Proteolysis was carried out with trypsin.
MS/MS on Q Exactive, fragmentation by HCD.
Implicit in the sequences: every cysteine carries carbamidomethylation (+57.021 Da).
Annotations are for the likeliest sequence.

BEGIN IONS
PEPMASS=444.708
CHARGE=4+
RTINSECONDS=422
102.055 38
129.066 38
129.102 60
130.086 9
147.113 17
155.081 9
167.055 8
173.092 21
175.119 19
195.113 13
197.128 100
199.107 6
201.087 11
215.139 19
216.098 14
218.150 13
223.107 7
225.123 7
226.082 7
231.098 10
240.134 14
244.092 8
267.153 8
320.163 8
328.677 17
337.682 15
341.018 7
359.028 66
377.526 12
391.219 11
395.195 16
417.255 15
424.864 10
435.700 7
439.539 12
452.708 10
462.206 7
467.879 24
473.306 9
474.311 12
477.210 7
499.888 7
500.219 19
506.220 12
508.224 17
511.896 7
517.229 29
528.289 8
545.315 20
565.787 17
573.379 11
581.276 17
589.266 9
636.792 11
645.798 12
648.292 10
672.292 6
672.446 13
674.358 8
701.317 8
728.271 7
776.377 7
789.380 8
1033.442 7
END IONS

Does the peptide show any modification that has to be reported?
No reportable modification.

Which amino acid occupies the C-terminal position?
Lysine, K.

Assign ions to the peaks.
y1 +K at 147.11; y3 +NR at 417.26; y4 +Q at 545.32; y5 +E at 674.36; y5^2 at 337.68; y6 +D at 789.38; y6^2 at 395.20; y7^2 +D at 452.71; y8 +E at 1033.44; y8^2 at 517.23; y9^2 +K at 581.28; y10^2 +E at 645.80; y12^3 +NE at 511.90; y1-18 at 129.10; y1-17 at 130.09; y4-17 at 528.29; y5-18^2 at 328.68; y8-18^2 at 508.22; y10-18^2 at 636.79; y11-18^2 at 701.32; b2-18 at 225.12; a1 at 102.06; a2 at 215.14

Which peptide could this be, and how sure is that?
  EINEEKEDDEQNRK	99%

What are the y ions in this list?
y1, y3, y4, y5, y6, y7, y8, y9, y10 and y12.